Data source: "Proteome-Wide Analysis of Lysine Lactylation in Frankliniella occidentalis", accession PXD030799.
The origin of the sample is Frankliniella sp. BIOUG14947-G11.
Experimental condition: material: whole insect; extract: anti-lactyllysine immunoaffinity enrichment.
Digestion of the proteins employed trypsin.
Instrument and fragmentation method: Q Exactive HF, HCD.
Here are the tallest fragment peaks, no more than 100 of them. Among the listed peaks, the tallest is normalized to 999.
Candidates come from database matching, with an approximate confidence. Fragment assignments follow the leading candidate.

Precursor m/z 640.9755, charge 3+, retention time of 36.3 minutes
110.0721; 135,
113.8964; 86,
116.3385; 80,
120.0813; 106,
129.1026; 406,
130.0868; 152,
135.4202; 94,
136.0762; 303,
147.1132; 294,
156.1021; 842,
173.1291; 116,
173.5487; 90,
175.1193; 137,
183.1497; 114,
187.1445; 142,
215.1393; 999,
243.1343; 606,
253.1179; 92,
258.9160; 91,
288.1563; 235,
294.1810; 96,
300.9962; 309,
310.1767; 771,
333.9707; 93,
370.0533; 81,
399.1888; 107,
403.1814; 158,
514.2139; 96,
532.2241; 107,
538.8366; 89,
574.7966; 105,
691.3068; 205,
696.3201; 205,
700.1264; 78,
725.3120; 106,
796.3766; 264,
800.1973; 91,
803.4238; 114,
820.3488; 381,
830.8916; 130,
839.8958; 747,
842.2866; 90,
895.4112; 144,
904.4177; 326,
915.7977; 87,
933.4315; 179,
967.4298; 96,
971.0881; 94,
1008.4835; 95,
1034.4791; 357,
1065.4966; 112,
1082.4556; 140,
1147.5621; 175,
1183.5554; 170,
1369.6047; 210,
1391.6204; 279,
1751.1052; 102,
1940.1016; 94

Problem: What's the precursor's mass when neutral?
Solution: It comes to 1919.905 Da, via (m/z − 1.00728) × 3.

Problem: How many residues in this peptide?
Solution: It has 15 residues.

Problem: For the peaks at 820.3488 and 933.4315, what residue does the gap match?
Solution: Measured gap 113.0827 versus residue mass 113.0841: a match to leucine or isoleucine (L/I).

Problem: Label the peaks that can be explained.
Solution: 147.1132 [y1 +K]; 310.1767 [y2 +Y]; 691.3068 [y5 +HED]; 820.3488 [y6 +E]; 933.4315 [y7 +I]; 1034.4791 [y8 +T]; 1147.5621 [y9 +L]; 696.3201 [y11^2+ +DE]; 796.3766 [y12^2+ +K(lac)]; 839.8958 [y13^2+ +S]; 904.4177 [y14^2+ +E]; 243.1343 [b2 +IE]; 129.1026 [y1-H2O]; 130.0868 [y1-NH3]; 830.8916 [y13-H2O^2+]; 895.4112 [y14-H2O^2+]; 215.1393 [a2]; 288.1563 [internal SK(lac)]; 403.1814 [internal SK(lac)D]; 532.2241 [internal ESK(lac)D]; 110.0721 [H immonium]; 136.0762 [Y immonium]

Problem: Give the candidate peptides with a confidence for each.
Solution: IESK(lac)DELTIEHEDYK, fairly high, 90%